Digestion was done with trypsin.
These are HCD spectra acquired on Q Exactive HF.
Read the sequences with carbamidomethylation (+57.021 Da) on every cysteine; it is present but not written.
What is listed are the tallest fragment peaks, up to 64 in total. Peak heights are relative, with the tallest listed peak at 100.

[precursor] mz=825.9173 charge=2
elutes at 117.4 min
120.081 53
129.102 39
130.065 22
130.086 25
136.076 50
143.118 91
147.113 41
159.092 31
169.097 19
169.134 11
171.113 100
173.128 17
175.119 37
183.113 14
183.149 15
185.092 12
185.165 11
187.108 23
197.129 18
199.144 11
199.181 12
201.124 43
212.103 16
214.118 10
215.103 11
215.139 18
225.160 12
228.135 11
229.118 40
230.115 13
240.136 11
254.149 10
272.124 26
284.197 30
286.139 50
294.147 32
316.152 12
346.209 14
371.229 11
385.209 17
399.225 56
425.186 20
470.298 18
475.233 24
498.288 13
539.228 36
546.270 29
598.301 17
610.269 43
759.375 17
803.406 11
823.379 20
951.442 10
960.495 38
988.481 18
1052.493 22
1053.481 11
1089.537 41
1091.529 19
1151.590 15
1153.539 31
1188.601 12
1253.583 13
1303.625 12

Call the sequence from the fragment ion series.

The neutral mass of the precursor (m/z 825.9173, 2+) is 1649.820 Da.

Beginning at water plus a proton (19.018), read the y ions from the C-terminus:
y1 147.113: +128.095 = K
y2 294.147: +147.034 = M(+15.99)
y3 425.186: +131.039 = M
y4 539.228: +114.042 = N
y5 610.269: +71.041 = A
y7 823.379: +213.110 = a gap that may be G + R, or N + V (this step gives no order)
y8 951.442: +128.063 = Q
y9 1052.493: +101.051 = T
y10 1153.539: +101.046 = T
Intact peptide (MH+) less the final y ion: 497.29 = an open gap

The b series goes from the N-terminus, and its starting value is a proton (1.007):
b2 171.113: +170.106 = a gap that may be A + V, or G + L/I (this step gives no order)
b3 284.197: +113.084 = L/I
b4 399.225: +115.028 = D
b5 498.288: +99.063 = V

Combined: (170.106 Da)LDVTTQ(213.110 Da)ANMM(+15.99)K. These steps give only the mass of each gap. L is written for L/I.

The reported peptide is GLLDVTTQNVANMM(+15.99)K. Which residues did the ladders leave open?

- GL: calculated 170.106, observed 170.106
- NV: calculated 213.111, observed 213.110
Whole peptide: calculated 1649.812 Da, measured 1649.820.

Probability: 95%
Other candidates: GLLDVTTQNVANM(+15.99)MK, probability 5%
Ion assignments (best match): y1-H2O 129.102; y1-NH3 130.086; a2 143.118; y1 147.113; b2 171.113; b3 284.197; y2 294.147; DVT internal 316.152; a4 371.229; b4 399.225; y3 425.186; a5 470.298; y4-CH4SO 475.233; b5 498.288; y4 539.228; y5-CH4SO 546.270; y5 610.269; y7 823.379; y8 951.442; y9 1052.493; y10-CH4SO 1089.537; y10 1153.539; y11-CH4SO 1188.601; y12-CH4SO 1303.625